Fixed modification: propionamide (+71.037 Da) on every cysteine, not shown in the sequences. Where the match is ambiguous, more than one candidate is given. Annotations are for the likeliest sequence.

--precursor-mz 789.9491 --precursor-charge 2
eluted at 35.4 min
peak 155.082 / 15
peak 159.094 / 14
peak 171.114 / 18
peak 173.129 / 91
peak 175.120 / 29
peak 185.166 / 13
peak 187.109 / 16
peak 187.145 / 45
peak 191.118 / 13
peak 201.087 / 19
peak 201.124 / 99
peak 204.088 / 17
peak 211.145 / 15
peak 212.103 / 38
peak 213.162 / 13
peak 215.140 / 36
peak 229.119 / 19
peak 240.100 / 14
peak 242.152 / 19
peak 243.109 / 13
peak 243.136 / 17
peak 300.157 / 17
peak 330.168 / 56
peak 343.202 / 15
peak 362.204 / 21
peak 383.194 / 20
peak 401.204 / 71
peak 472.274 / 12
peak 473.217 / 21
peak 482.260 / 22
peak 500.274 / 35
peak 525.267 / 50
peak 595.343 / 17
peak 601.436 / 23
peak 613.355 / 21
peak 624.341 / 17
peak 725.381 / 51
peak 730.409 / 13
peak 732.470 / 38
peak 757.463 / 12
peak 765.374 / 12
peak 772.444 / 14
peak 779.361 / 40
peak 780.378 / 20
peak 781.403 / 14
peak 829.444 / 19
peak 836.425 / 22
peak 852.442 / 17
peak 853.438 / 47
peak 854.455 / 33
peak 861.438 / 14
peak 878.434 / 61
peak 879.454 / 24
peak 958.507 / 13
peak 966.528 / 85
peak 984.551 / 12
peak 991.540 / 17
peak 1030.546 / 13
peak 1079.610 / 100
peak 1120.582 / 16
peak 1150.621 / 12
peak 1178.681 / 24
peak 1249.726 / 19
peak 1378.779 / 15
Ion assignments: 362.204 -> y3 +NTK | 525.267 -> y4 +Y | 624.341 -> y5 +V | 725.381 -> y6 +T | 853.438 -> y7 +Q | 966.528 -> y8 +L | 1079.610 -> y9 +L | 1178.681 -> y10 +V | 1249.726 -> y11 +A | 1378.779 -> y12 +E | 201.124 -> b2 +SL | 330.168 -> b3 +E | 401.204 -> b4 +A | 500.274 -> b5 +V | 613.355 -> b6 +L | 836.425 -> y7-NH3 | 383.194 -> b4-H2O | 482.260 -> b5-H2O | 595.343 -> b6-H2O | 173.129 -> a2 | 472.274 -> a5 | 171.114 -> internal-AV | 185.166 -> internal-VL-CO | 201.087 -> internal-EA | 213.162 -> internal-VL | 215.140 -> internal-LE-CO | 242.152 -> internal-LQ | 243.136 -> internal-LE | 300.157 -> internal-EAV
Candidates:
* SLEAVLLQTVYNTK, probability 45%
* SLEAVLIQTVYNTK, probability 45%
I/L variants: identical fragment masses.
Precursor neutral mass: 1577.884 Da

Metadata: Species of origin: Mus musculus. Sample conditions: strain: C2C12A2 myoblast subclone; material: small extracellular vesicles (exosomes) from culture supernatant; extract: ultracentrifugation exosome pellet, SDS-PAGE in-gel trypsin digest. Cleaved with trypsin. Instrument: Orbitrap Exploris 240; fragmentation: HCD.